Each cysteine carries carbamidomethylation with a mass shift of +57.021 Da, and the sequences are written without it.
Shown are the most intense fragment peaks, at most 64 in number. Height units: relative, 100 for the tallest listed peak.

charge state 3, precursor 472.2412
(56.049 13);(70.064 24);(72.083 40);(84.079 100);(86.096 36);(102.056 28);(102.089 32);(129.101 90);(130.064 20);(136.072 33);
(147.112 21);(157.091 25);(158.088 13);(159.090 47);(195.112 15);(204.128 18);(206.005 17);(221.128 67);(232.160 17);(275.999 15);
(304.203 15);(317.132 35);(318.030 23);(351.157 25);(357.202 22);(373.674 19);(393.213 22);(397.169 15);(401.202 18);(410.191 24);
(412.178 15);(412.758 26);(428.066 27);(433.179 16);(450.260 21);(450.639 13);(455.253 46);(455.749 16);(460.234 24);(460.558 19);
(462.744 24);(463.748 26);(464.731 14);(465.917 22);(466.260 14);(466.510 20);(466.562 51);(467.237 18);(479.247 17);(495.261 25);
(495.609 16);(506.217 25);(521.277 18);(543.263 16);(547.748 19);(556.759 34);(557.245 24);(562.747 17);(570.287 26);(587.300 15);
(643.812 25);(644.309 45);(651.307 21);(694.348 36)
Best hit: KFDDKEWYVGK, fairly confident, 85%; none of these, doubtful, 15%
PTMs: none; Calculated mass: 1413.6929 Da; Precursor error: +6.3 ppm; Intensity explained: 33%; Bond coverage: 5 of 10; Order taken from the database: F2-D4, K5-W7, V9-G10
Explained peaks:
(56.049 13) [?];(70.064 24) [?];(72.083 40) [immonium V];(84.079 100) [immonium K-17];(86.096 36) [?];(102.056 28) [immonium E];(102.089 32) [?];(129.101 90) [y1-18];(130.064 20) [?];(136.072 33) [?];
(147.112 21) [y1];(157.091 25) [?];(158.088 13) [?];(159.090 47) [immonium W];(195.112 15) [?];(204.128 18) [?];(206.005 17) [?];(221.128 67) [?];(232.160 17) [?];(275.999 15) [?];
(304.203 15) [?];(317.132 35) [?];(318.030 23) [?];(351.157 25) [?];(357.202 22) [?];(373.674 19) [b6-17(2+)];(393.213 22) [?];(397.169 15) [?];(401.202 18) [?];(410.191 24) [?];
(412.178 15) [?];(412.758 26) [?];(428.066 27) [?];(433.179 16) [?];(450.260 21) [?];(450.639 13) [?];(455.253 46) [y7(2+)];(455.749 16) [?];(460.234 24) [?];(460.558 19) [?];
(462.744 24) [?];(463.748 26) [?];(464.731 14) [?];(465.917 22) [?];(466.260 14) [y4];(466.510 20) [?];(466.562 51) [precursor-17(3+)];(467.237 18) [?];(479.247 17) [?];(495.261 25) [?];
(495.609 16) [?];(506.217 25) [b4];(521.277 18) [?];(543.263 16) [?];(547.748 19) [b8-18(2+)];(556.759 34) [b8(2+)];(557.245 24) [?];(562.747 17) [?];(570.287 26) [?];(587.300 15) [?];
(643.812 25) [y10(2+)];(644.309 45) [?];(651.307 21) [?];(694.348 36) [?]

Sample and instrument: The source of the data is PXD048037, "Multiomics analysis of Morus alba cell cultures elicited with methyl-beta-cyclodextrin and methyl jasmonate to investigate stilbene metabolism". The sample was obtained from Morus alba. The sample: material: suspension culture cells; extract: total protein, phenol extraction, tryptic digest. enzyme=trypsin. Acquired on 6550 iFunnel Q-TOF LC/MS with CID.